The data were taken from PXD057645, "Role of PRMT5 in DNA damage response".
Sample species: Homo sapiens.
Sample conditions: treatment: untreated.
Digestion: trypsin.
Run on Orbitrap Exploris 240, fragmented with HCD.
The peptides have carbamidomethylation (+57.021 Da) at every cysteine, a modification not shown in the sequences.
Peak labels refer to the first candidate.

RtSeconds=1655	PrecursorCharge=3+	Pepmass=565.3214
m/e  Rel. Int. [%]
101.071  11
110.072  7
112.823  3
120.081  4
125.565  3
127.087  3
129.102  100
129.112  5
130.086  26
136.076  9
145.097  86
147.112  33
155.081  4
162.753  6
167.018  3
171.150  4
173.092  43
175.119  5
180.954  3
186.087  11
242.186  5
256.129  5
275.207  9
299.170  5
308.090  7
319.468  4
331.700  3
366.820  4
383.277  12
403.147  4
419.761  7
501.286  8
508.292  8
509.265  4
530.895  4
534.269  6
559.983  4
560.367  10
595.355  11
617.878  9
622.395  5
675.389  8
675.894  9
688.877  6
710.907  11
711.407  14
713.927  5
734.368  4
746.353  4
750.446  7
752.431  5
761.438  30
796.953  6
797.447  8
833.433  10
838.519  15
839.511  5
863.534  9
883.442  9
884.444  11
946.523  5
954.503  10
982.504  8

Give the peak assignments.
y1 at 147.112, y2 at 275.207, y5 at 622.395, y6 at 750.446, y7 at 863.534, y9 2+ at 560.367, y10 2+ at 617.878, y11 2+ at 675.389, y12 2+ at 710.907, y13 2+ at 761.438, y14 2+ at 796.953, b2 at 173.092, y1-H2O at 129.102, y1-NH3 at 130.086, y13-H2O 2+ at 752.431, b2-H2O at 155.081, b3-H2O at 256.129, a2 at 145.097, int. KL at 242.186, int. TADD at 403.147, imm Q at 101.071, imm F at 120.081, y11 2+ isotope at 675.894, y12 2+ isotope at 711.407

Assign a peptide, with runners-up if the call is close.
1. TATADDKKLQFSLKK, probability 99%

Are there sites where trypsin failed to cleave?
Total missed: 3 (after K7, K8 and K14).

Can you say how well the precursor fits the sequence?
+0.8 ppm, based on a calculated m/z of 565.3210.